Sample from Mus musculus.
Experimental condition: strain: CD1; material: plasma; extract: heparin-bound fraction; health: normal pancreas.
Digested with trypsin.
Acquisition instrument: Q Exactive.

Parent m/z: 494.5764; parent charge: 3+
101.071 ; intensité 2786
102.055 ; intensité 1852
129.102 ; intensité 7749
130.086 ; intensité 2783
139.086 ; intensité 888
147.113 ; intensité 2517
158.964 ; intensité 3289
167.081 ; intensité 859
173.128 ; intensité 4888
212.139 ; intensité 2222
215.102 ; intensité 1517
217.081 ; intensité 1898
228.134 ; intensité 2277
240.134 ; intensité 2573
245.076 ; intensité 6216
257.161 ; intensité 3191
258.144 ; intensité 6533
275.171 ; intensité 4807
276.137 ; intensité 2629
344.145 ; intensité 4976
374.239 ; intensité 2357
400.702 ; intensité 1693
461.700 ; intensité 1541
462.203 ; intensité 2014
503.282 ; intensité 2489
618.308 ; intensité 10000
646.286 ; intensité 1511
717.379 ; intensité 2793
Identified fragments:
| m/z | ion |
|---|---|
| 147.113 | y1 +K |
| 275.171 | y2 +Q |
| 374.239 | y3 +V |
| 503.282 | y4 +E |
| 618.308 | y5 +D |
| 717.379 | y6 +V |
| 276.137 | b2 +M(+15.99)K |
| 129.102 | y1-H2O |
| 130.086 | y1-NH3 |
| 257.161 | y2-H2O |
| 258.144 | y2-NH3 |
| 212.139 | b2-CH4SO |
| 646.286 | b6-H2O |
| 215.102 | VD internal |
| 217.081 | DE-CO internal |
| 228.134 | VQ internal |
| 245.076 | DE internal |
| 344.145 | VDE internal |
| 101.071 | imm Q |
| 102.055 | imm E |
Proposed sequence: M(+15.99)KTEGTTVDEVQK
P(correct): 99%
Elemental formula: C60H104N16O25S
Monoisotopic mass: 1480.7079 Da
Share of listed intensity explained: 80%
Backbone bonds with an ion: 7 of 12
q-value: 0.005
Source protein: Complement component C8 alpha chain (C8a, Q8K182)
Position in protein: 362-374